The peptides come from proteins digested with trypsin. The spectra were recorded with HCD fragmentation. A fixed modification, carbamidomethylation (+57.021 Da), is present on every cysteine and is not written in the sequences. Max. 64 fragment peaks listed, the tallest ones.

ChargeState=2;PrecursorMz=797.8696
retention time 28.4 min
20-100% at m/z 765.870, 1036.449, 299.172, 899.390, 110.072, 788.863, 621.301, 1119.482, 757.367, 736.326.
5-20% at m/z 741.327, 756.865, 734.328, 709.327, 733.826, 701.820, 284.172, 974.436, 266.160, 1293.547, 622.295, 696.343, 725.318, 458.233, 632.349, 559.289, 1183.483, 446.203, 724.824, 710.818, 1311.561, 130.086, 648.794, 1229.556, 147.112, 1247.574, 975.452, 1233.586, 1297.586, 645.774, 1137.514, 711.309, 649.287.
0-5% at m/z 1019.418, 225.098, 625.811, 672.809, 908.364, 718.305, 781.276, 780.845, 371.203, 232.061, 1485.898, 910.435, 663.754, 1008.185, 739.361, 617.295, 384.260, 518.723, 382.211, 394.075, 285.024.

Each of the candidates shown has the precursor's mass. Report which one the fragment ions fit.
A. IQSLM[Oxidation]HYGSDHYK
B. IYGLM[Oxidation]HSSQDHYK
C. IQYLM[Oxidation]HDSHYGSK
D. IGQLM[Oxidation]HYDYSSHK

D, that is, IGQLM[Oxidation]HYDYSSHK. b and y ions matched: 4 for A, 3 for B, 3 for C and 19 for D.

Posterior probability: 0.99
What each peak is: H immonium = 110.072 | y(1)-NH3 = 130.086 | y(1) = 147.112 | int. SH = 225.098 | y(2)-H2O = 266.160 | y(2) = 284.172 | b(3) = 299.172 | y(3) = 371.203 | int. GQLM[Oxidation] = 446.203 | y(4) = 458.233 | y(8)++ = 518.723 | b(5) = 559.289 | y(5) = 621.301 | b(6)-CH4SO = 632.349 | y(10)++ = 648.794 | b(6) = 696.343 | y(12)-CH4SO++ = 709.327 | y(6)-H2O = 718.305 | b(12)++ = 724.824 | y(6) = 736.326 | y(12)++ = 741.327 | prec-CH4SO++ = 765.870 | prec-H2O++ = 788.863 | y(7) = 899.390 | b(8)-CH4SO = 910.435 | b(8) = 974.436 | y(8)-NH3 = 1019.418 | y(8) = 1036.449 | b(9)-H2O = 1119.482 | b(9) = 1137.514 | y(9) = 1183.483 | b(11)-CH4SO = 1247.574 | b(11)-H2O = 1293.547 | b(11) = 1311.561